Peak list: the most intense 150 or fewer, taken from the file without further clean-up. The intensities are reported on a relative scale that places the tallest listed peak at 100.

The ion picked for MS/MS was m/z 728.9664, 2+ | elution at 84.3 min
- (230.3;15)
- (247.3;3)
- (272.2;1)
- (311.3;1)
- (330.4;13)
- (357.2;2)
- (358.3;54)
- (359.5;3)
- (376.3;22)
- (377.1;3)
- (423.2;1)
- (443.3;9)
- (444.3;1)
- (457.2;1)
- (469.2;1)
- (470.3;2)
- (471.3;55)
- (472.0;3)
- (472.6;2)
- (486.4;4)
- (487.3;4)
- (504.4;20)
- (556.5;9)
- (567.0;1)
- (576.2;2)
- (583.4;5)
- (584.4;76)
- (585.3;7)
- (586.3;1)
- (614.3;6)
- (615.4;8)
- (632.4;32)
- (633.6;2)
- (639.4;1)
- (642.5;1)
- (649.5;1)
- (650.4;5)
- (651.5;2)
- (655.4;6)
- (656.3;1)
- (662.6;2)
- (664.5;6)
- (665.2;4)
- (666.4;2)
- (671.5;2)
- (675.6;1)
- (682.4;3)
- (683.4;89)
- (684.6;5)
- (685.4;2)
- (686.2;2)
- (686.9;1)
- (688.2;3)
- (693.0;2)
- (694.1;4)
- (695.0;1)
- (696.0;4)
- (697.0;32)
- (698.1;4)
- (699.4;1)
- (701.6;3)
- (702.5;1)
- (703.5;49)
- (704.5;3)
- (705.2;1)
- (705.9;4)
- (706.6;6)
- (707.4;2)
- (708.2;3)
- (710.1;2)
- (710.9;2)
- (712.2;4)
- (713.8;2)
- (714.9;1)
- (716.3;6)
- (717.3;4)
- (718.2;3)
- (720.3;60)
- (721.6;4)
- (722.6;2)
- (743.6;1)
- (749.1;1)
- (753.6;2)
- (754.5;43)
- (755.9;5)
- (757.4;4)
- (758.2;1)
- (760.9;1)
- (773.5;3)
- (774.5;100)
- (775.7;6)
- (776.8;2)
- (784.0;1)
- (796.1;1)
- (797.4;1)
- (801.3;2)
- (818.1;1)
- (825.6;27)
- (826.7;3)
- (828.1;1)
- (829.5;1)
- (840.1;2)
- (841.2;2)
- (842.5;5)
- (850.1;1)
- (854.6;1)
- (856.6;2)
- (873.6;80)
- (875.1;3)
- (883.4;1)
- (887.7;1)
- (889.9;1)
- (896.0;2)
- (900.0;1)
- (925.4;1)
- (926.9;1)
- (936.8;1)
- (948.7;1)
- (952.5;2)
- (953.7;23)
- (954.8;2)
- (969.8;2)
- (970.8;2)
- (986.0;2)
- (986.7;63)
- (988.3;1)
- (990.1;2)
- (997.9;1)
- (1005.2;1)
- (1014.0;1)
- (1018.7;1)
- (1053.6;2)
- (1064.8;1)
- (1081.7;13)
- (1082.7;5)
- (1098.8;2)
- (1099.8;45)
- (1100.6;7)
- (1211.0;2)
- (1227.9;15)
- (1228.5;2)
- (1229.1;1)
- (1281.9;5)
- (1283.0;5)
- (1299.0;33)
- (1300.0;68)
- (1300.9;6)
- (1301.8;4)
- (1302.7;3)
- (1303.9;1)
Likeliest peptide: [TMT6plex]-QLLVAAQQK[TMT6plex]
Estimated confidence: very high
Next best: none found
PTMs: a TMT 6/10/11-plex tag on the N-terminus and a TMT 6/10/11-plex tag on K9
Calculated monoisotopic mass: 1455.9179 Da
Error: +0.2 ppm
Explained intensity: 68%
Bonds covered: 8 of 8
Protein: Membrane carrier 4 (PAPYR_9238, M4QWA2)
Precursor neutral mass: 1455.918 Da
Residues the ladder does not order: none
Marked peaks: 330.4 is a1 | 358.3 is b1 | 359.5 is b1 M+1 | 376.3 is y1 | 377.1 is y1 M+1 | 443.3 is a2 | 471.3 is b2 | 486.4 is y2-H2O | 487.3 is y2-NH3 | 504.4 is y2 | 556.5 is a3 | 584.4 is b3 | 585.3 is b3 M+1 | 615.4 is y3-NH3 | 632.4 is y3 | 633.6 is y3 M+1 | 683.4 is b4 | 684.6 is b4 M+1 | 703.5 is y4 | 704.5 is y4 M+1 | 720.3 is precursor-H2O++ | 754.5 is b5 | 774.5 is y5 | 775.7 is y5 M+1 | 825.6 is b6 | 826.7 is b6 M+1 | 873.6 is y6 | 953.7 is b7 | 954.8 is b7 M+1 | 986.7 is y7 | 1081.7 is b8 | 1099.8 is y8

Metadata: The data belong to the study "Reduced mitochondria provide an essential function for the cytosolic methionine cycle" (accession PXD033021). The sample under study is from Paratrimastix pyriformis. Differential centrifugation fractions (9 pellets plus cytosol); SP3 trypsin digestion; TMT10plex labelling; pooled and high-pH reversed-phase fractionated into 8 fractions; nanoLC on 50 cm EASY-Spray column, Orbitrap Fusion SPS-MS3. Experimental condition: material: cells; tmt channels: differential centrifugation subcellular fractions (LOPIT). The digest was prepared with trypsin. Acquisition: CID on Orbitrap Fusion. Fragment m/z values are accurate only to about 0.5.